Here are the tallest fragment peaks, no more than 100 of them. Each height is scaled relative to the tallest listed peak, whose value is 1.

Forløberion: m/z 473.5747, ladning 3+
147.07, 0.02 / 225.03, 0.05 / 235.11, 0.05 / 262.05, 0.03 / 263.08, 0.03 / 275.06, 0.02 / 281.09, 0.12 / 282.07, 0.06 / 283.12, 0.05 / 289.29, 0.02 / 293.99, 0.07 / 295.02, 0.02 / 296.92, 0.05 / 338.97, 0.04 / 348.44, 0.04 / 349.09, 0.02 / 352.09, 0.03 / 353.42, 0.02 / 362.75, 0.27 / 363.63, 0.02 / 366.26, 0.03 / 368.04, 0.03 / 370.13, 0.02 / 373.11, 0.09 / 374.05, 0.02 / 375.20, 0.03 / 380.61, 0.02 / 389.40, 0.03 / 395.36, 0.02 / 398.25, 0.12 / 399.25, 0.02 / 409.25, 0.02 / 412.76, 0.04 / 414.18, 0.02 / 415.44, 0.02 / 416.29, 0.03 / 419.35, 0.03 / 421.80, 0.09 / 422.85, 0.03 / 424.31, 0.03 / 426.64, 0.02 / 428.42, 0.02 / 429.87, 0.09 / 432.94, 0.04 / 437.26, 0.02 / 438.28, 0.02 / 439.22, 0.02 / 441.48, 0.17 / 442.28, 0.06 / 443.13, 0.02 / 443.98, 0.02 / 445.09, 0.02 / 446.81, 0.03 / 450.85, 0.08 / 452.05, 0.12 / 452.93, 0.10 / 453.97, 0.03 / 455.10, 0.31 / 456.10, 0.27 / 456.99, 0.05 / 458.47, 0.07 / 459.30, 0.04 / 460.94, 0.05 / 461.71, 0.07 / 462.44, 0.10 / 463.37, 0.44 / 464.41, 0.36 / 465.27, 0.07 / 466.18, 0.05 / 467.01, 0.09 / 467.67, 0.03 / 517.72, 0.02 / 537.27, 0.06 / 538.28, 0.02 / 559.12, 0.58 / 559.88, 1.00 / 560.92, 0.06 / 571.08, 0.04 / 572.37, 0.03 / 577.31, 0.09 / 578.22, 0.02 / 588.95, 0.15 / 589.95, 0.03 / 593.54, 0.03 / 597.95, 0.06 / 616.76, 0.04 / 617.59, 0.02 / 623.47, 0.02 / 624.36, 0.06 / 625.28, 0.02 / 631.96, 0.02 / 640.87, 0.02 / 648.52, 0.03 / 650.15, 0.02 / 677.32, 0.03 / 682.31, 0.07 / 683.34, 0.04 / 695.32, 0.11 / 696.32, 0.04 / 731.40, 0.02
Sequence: SHPAALM(ox)ASAAFTK
Confidence: 0.99
Alternative assignments: nothing close
Formula: C62H99N17O19S | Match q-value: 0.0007 | Organism: Chlamydomonas reinhardtii
Peaks accounted for:
362.75	b7++
588.95	y12-H2O++
398.25	b8++
695.32	y7
577.31	b6
421.80	y8++
624.36	y6
537.27	y5
225.03	b2
696.32	y7 isotope
578.22	b6 isotope
538.28	y5 isotope
147.07	y1
625.28	y6 isotope

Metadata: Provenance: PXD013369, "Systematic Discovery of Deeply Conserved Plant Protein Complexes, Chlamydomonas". Origin (species): Chlamydomonas reinhardtii. Conditions of this sample: run type: fraction series; strain: UTEX 2337 (cell wall-less); material: whole cells; extract: nuclear extract (CelLytic PN kit); method: size exclusion fractionation (BioSep-SEC-s4000), Orbitrap Fusion; fraction: 14. Digested with trypsin. Fragment m/z values are accurate only to about 0.5.